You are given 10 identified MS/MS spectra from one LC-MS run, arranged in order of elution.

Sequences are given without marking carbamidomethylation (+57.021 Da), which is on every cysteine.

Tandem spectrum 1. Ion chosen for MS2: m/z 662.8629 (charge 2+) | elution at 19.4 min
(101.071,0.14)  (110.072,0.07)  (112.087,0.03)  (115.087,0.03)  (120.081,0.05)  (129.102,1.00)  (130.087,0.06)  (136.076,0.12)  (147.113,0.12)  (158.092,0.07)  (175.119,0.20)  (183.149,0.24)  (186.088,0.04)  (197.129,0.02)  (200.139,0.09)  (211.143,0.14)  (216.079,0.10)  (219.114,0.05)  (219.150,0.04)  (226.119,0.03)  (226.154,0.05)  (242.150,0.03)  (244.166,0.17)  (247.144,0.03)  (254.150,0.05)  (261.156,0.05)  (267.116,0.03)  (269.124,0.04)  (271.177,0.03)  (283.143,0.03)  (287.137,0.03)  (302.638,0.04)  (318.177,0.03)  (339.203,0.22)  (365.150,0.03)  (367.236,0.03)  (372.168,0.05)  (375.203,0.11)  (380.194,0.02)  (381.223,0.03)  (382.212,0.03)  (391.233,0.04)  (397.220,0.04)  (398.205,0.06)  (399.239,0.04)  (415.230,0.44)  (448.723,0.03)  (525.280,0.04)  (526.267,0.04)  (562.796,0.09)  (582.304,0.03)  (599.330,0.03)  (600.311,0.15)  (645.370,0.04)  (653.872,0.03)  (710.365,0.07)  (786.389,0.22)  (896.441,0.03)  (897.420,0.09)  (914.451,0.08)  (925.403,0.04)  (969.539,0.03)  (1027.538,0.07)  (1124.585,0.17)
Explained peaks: 147.113: y1+ +K | 261.156: y2+ +N | 318.177: y3+ +G | 415.230: y4+ +P | 600.311: y6+ +GQ | 786.389: y7+ +W | 914.451: y8+ +Q | 1027.538: y9+ +L | 1124.585: y10+ +P | 562.796: y10++ | 200.139: b2+ +AK | 129.102: y1-H2O+ | 130.087: y1-NH3+ | 397.220: y4-H2O+ | 398.205: y4-NH3+ | 526.267: y5-NH3+ | 897.420: y8-NH3+ | 382.212: b7-H2O++ | 269.124: internal PGN | 283.143: internal GQP | 339.203: internal PLQ | 372.168: internal QWG | 525.280: internal PLQW | 582.304: internal PLQWG | 710.365: internal PLQWGQ | 101.071: Imm-Q
Leading candidate: AKPLQWGQPGNK picked at isotope +1
Confidence in the match: 0.99
Alternatives: none
Bonds covered: 9 of 11

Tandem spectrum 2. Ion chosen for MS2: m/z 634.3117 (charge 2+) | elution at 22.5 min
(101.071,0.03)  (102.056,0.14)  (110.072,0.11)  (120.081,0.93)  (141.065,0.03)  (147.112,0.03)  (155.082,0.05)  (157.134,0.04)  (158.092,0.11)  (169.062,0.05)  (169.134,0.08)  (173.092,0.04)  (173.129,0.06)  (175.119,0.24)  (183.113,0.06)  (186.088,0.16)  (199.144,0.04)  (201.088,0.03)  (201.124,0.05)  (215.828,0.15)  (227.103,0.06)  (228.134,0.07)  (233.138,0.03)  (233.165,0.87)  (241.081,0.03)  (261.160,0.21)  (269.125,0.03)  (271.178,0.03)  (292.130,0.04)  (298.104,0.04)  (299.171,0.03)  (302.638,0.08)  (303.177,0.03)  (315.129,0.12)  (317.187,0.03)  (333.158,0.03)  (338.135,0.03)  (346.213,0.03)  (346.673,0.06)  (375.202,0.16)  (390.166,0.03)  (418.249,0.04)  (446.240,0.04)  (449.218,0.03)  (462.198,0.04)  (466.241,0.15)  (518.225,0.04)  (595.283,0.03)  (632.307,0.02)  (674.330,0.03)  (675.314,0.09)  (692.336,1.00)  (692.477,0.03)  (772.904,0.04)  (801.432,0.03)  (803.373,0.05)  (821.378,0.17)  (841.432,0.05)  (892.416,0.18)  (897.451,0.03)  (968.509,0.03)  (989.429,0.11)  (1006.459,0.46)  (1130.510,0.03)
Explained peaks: 175.119: y1+ +R | 303.177: y2+ +Q | 466.241: y3+ +Y | 595.283: y4+ +E | 692.336: y5+ +P | 346.673: y5++ | 821.378: y6+ +E | 892.416: y7+ +A | 1006.459: y8+ +N | 261.160: b2+ +FI | 375.202: b3+ +N | 446.240: b4+ +A | 158.092: y1-NH3+ | 449.218: y3-NH3+ | 674.330: y5-H2O+ | 675.314: y5-NH3+ | 803.373: y6-H2O+ | 989.429: y8-NH3+ | 233.165: a2+ | 173.092: internal AE-CO | 186.088: internal NA | 201.088: internal AE | 227.103: internal EP | 228.134: internal IN | 292.130: internal YQ | 299.171: internal INA | 315.129: internal NAE | 390.166: internal PEY | 518.225: internal PEYQ | 101.071: Imm-Q | 102.056: Imm-E | 120.081: Imm-F
Leading candidate: FINAEPEYQR picked at isotope +1
Confidence in the match: 0.99
Alternatives: none
Bonds covered: 8 of 9

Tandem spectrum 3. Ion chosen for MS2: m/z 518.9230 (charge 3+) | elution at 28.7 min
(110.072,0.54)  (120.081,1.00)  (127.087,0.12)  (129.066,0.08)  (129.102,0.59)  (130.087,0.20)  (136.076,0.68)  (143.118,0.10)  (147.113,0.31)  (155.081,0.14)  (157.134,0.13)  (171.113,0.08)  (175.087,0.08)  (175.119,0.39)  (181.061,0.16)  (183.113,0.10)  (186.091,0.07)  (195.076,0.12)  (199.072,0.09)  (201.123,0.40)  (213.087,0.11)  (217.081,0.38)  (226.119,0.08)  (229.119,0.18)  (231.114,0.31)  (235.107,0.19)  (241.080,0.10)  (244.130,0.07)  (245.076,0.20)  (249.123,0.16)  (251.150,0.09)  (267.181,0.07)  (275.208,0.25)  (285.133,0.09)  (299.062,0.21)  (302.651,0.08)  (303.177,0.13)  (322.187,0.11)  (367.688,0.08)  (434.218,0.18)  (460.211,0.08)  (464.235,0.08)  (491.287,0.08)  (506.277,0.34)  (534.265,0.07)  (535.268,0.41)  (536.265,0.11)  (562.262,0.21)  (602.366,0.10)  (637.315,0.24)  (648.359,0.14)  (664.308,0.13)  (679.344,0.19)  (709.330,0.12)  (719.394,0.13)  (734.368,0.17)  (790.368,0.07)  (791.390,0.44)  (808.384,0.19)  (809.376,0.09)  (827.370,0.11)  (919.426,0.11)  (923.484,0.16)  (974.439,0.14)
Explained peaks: 147.113: y1+ +K | 275.208: y2+ +K | 491.287: y4+ +TD | 679.344: y6+ +GM | 808.384: y7+ +E | 129.102: y1-H2O+ | 130.087: y1-NH3+ | 919.426: y8-NH3+ | 460.211: y8-NH3++ | 249.123: a2+ | 120.081: Imm-F
Leading candidate: EFIDLQEGMTDKK picked at isotope +1
Confidence in the match: 0.90
Alternatives: none
Bonds covered: 5 of 12

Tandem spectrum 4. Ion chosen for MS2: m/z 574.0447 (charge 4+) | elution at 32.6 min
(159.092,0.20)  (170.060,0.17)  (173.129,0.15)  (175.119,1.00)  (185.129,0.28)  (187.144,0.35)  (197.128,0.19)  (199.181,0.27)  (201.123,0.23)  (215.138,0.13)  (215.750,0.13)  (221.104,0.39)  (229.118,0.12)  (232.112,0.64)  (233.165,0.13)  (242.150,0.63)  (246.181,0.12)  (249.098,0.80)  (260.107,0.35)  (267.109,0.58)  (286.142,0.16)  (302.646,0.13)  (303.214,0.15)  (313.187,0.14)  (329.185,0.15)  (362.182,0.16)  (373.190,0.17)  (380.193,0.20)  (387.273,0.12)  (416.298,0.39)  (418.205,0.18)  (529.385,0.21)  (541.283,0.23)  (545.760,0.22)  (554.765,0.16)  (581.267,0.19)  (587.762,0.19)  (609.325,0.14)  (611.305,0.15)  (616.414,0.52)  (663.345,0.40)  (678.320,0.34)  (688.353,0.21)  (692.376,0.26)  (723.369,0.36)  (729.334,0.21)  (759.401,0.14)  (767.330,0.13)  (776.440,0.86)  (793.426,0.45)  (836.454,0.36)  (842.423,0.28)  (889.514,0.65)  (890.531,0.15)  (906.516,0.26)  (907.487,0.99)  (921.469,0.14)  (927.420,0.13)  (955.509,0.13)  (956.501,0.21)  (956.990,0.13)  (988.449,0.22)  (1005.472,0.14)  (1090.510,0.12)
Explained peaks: 175.119: y1+ +R | 303.214: y2+ +K | 416.298: y3+ +L | 529.385: y4+ +I | 616.414: y5+ +S | 776.440: y6+ +C | 907.487: y7+ +M | 541.283: y18++++ | 267.109: b2+ +EH | 380.193: b3+ +I | 554.765: b10++ | 611.305: b11++ +I | 249.098: b2-H2O+ | 362.182: b3-H2O+ | 1090.510: b10-H2O+ | 545.760: b10-H2O++ | 329.185: internal IASG
Leading candidate: EHIASGRPMEIYMCSILKR picked at isotope +2
Confidence in the match: 0.99
Alternatives: none
Bonds covered: 12 of 18

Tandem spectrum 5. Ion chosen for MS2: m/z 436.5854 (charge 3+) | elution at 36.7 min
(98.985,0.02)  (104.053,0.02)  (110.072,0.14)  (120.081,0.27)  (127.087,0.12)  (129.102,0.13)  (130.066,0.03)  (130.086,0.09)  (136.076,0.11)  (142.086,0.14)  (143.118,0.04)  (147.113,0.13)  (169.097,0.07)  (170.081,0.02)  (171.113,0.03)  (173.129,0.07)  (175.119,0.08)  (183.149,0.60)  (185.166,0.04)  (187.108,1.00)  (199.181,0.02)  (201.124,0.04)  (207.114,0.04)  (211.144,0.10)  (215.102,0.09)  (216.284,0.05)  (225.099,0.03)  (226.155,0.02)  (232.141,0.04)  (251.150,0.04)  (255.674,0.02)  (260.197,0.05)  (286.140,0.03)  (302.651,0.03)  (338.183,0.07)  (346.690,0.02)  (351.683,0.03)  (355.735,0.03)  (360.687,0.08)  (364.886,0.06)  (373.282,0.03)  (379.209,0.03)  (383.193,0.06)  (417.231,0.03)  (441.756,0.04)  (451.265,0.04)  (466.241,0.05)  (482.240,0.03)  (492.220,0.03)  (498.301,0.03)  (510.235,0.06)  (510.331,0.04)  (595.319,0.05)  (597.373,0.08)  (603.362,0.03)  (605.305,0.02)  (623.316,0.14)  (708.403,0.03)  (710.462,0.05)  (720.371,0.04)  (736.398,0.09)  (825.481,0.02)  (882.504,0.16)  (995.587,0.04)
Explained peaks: 147.113: y1+ +K | 260.197: y2+ +I | 373.282: y3+ +L | 255.674: y4++ +H | 597.373: y5+ +S | 710.462: y6+ +I | 355.735: y6++ | 825.481: y7+ +D | 882.504: y8+ +G | 441.756: y8++ | 995.587: y9+ +I | 498.301: y9++ | 364.886: y10+++ +P | 215.102: b2+ +DV | 129.102: y1-H2O+ | 130.086: y1-NH3+ | 187.108: a2+ | 286.140: internal IGD | 338.183: internal ISH | 383.193: internal PIGD | 451.265: internal ISHL | 110.072: Imm-H
Leading candidate: DVPIGDISHLIK picked at isotope +1
Confidence in the match: 0.99
Alternatives: none
Bonds covered: 10 of 11

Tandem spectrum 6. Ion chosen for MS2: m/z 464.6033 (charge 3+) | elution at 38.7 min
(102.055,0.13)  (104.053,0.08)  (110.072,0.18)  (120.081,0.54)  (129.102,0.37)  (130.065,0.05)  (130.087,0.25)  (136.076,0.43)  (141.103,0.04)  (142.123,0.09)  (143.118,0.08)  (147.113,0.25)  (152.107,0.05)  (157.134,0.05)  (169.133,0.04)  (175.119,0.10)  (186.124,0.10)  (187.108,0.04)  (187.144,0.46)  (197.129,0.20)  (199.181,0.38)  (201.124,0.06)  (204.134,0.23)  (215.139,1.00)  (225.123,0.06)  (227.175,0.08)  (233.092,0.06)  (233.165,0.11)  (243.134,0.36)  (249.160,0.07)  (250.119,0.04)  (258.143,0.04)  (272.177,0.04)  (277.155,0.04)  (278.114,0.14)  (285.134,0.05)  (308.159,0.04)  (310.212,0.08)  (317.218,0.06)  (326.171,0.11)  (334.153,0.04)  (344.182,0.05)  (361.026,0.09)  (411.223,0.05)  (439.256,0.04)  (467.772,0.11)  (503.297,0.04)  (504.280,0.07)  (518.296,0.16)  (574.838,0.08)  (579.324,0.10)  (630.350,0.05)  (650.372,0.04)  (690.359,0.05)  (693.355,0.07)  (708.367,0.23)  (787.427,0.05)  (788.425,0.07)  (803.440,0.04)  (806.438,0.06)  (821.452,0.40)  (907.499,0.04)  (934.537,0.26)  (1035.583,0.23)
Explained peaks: 147.113: y1+ +K | 579.324: y4+ +RFE | 708.367: y5+ +E | 821.452: y6+ +L | 934.537: y7+ +L | 467.772: y7++ | 1035.583: y8+ +T | 518.296: y8++ | 574.838: y9++ +L | 243.134: b2+ +IE | 129.102: y1-H2O+ | 130.087: y1-NH3+ | 258.143: y2-H2O+ | 690.359: y5-H2O+ | 803.440: y6-H2O+ | 630.350: y10-H2O++ | 225.123: b2-H2O+ | 439.256: b4-H2O+ | 215.139: a2+ | 199.181: internal LL-CO | 227.175: internal LL | 326.171: internal ELT-H2O | 344.182: internal ELT | 102.055: Imm-E | 120.081: Imm-F
Leading candidate: IELTLLERFEK picked at isotope +1
Confidence in the match: 0.99
Alternatives: none
Bonds covered: 7 of 10

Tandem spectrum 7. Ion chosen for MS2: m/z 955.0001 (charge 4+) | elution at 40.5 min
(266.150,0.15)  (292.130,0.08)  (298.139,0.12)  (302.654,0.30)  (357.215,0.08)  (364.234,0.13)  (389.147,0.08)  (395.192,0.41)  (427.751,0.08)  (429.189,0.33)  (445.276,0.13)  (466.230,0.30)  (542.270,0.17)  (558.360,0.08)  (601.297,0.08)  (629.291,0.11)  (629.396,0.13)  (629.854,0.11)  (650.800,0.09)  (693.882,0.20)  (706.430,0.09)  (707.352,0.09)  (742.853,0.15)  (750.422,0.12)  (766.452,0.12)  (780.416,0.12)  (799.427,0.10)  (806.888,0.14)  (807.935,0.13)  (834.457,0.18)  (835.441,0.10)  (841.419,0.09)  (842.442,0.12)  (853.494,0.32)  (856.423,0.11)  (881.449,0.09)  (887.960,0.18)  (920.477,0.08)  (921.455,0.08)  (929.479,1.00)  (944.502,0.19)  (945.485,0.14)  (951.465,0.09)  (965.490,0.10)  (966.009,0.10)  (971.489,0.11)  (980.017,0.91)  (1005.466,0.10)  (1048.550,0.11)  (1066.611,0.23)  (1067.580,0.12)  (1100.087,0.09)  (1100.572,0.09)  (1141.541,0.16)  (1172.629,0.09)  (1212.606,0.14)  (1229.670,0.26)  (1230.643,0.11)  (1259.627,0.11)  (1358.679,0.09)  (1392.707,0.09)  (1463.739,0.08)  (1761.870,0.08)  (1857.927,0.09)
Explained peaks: 445.276: y4+ | 558.360: y5+ +L | 629.396: y6+ +A | 766.452: y7+ +H | 853.494: y8+ +S | 1066.611: y10+ +NV | 1229.670: y11+ +Y | 1392.707: y12+ +Y | 1463.739: y13+ +A | 1857.927: y17+ | 929.479: y17++ | 292.130: b2+ +YQ | 429.189: b3+ +H | 542.270: b4+ +L | 629.854: b10++ | 693.882: b11++ +Q | 750.422: b12++ +I | 807.935: b13++ +D | 887.960: b14++ +C | 944.502: b15++ +L | 980.017: b16++ +A | 1212.606: b21++ | 357.215: y3-NH3+ | 920.477: y17-H2O++ | 780.416: b6-H2O+ | 799.427: b13-NH3++ | 971.489: b16-NH3++ | 266.150: internal APP | 298.139: internal PAE | 364.234: internal LHL | 389.147: internal IDC | 395.192: internal PPAE | 466.230: internal PPAEA | 629.291: internal PPAEAY
Leading candidate: YQHLKQPLHLQIDCLAPPAEAYYNVSHALAQVK picked at isotope +1
Confidence in the match: 0.98
Alternatives: none
Bonds covered: 19 of 32

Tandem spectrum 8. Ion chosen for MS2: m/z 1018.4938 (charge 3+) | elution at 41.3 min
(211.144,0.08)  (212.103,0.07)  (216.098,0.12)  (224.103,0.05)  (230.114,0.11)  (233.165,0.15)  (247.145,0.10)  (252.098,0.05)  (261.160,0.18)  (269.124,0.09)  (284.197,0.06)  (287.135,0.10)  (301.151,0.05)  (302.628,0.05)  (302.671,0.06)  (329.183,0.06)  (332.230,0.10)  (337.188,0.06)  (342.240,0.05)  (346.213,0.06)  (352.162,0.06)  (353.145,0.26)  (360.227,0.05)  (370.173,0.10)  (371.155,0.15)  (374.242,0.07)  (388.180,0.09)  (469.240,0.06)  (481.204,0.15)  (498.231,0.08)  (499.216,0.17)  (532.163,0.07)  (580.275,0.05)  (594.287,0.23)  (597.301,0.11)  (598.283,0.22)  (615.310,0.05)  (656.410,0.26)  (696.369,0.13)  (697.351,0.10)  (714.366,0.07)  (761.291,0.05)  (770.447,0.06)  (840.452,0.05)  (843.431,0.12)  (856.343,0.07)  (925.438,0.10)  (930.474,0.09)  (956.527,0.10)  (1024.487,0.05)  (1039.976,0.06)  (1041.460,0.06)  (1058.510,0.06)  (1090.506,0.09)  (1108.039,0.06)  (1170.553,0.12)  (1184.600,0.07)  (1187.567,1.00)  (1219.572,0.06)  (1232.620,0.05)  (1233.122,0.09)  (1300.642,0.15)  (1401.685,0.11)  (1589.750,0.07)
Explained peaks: 332.230: y3+ +GKK | 656.410: y6+ +PNL | 770.447: y7+ +N | 930.474: y8+ +C | 1090.506: y9+ +C | 1187.567: y10+ +P | 594.287: y10++ | 1300.642: y11+ +L | 1401.685: y12+ +T | 1589.750: y14+ +GM | 1039.976: y18++ | 1219.572: y21++ +VFI | 216.098: b2+ +QS | 287.135: b3+ +A | 388.180: b4+ +T | 615.310: b6+ +QV | 714.366: b7+ +V | 1170.553: y10-NH3+ | 269.124: b3-H2O+ | 370.173: b4-H2O+ | 371.155: b4-NH3+ | 498.231: b5-H2O+ | 499.216: b5-NH3+ | 597.301: b6-H2O+ | 598.283: b6-NH3+ | 696.369: b7-H2O+ | 697.351: b7-NH3+ | 843.431: b8-H2O+ | 956.527: b9-H2O+ | 211.144: internal LP | 212.103: internal NP | 230.114: internal TQ | 233.165: internal FI-CO | 247.145: internal VF | 261.160: internal FI | 301.151: internal ATQ | 329.183: internal TQV | 346.213: internal VVF | 360.227: internal VFI | 374.242: internal FII | 532.163: internal PCCN
Leading candidate: QSATQVVFIIDCTGMTLPCCNPNLGKK picked at isotope +1
Confidence in the match: 0.99
Alternatives: none
Bonds covered: 15 of 26

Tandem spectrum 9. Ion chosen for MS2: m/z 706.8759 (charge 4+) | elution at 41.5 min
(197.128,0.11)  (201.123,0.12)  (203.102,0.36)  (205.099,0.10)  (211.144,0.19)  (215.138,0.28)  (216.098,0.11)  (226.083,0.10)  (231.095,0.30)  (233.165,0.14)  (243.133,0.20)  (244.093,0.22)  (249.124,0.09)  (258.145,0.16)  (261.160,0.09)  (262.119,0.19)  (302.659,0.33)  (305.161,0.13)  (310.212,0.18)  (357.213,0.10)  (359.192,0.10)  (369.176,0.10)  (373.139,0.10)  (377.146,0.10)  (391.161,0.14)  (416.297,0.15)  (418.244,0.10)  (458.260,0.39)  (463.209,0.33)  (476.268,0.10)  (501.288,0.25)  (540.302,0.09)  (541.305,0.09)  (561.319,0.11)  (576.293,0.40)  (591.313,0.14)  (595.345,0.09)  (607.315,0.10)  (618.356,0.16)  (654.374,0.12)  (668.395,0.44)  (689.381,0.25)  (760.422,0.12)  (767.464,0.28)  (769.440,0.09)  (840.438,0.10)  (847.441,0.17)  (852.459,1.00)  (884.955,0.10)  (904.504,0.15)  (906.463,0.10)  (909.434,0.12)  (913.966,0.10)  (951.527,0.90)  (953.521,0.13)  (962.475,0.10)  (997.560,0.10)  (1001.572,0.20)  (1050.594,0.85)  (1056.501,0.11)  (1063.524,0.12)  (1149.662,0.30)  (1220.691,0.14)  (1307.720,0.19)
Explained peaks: 416.297: y3+ +IKR | 618.356: y5+ +SD | 852.459: y7+ +FS | 951.527: y8+ +V | 476.268: y8++ | 1050.594: y9+ +V | 1149.662: y10+ +V | 1220.691: y11+ +A | 1307.720: y12+ +S | 654.374: y12++ | 840.438: y15++ +NEE | 913.966: y16++ +F | 231.095: b2+ +TE | 359.192: b3+ +K | 458.260: b4+ +V | 668.395: b6+ +PL | 767.464: b7+ +V | 997.560: b9+ +TE | 203.102: a2+ | 197.128: internal VP | 201.123: internal VT | 211.144: internal PL | 216.098: internal NE-CO | 226.083: internal NE-H2O | 244.093: internal NE | 258.145: internal EK | 262.119: internal FN | 310.212: internal VPL | 357.213: internal EKV | 391.161: internal EFN | 540.302: internal PLVTE | 541.305: internal PLVTE isotope
Leading candidate: TEKVPLVTEFNEESAVVVFSSDIKR picked at isotope +1
Confidence in the match: 0.99
Alternatives: none
Bonds covered: 15 of 24

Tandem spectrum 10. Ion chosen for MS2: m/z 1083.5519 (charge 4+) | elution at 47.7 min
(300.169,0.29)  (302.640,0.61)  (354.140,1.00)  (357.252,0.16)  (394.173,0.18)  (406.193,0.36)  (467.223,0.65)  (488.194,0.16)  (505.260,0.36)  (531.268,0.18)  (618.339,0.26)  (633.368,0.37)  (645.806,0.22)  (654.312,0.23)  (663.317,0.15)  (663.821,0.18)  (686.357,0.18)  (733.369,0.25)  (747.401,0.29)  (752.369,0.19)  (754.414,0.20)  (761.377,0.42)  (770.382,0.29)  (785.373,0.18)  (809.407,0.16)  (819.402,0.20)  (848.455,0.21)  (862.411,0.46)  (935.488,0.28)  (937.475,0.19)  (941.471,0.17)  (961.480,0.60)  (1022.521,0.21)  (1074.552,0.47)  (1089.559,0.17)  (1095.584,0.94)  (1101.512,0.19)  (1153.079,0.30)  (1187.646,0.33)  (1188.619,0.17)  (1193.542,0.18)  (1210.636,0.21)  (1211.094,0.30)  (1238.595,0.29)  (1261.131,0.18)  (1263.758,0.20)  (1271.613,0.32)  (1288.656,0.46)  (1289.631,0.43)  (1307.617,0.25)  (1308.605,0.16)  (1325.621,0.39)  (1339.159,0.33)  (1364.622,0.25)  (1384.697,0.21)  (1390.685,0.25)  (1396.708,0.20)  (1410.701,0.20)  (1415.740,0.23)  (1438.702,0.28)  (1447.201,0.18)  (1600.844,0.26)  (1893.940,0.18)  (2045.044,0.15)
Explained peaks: 406.193: y4+ | 505.260: y5+ +V | 618.339: y6+ +I | 733.369: y7+ +D | 862.411: y8+ +E | 961.480: y9+ +V | 1074.552: y10+ +I | 1187.646: y11+ +L | 1415.740: y13+ +DI | 1600.844: y15+ +GK | 1095.584: y20++ | 1153.079: y21++ +D | 1288.656: y24++ +GVD | 1339.159: y25++ +T | 633.368: b5+ | 747.401: b6+ +N | 848.455: b7+ +T | 935.488: b8+ +S | 1022.521: b9+ +S | 1238.595: b11+ +TD | 1325.621: b12+ +S | 663.317: b12++ | 1438.702: b13+ +I | 770.382: b14++ +T | 1307.617: b12-H2O+ | 1308.605: b12-NH3+ | 654.312: b12-H2O++ | 761.377: b14-H2O++ | 663.821: b12++ isotope
Leading candidate: IRSYLNTSSTDSITLTGVDDPSIYEGKDILIVEDIVDSGK picked at isotope +2
Confidence in the match: 0.99
Alternatives: none
Bonds covered: 23 of 39

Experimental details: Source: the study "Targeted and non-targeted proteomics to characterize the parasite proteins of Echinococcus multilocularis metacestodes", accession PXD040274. Material from Echinococcus multilocularis was analysed. Recorded for this sample: material: metacestode vesicle tissue; method: nanoLC C18, Q Exactive, data-dependent label-free. Enzyme used for proteolysis: trypsin. Ions fragmented via HCD.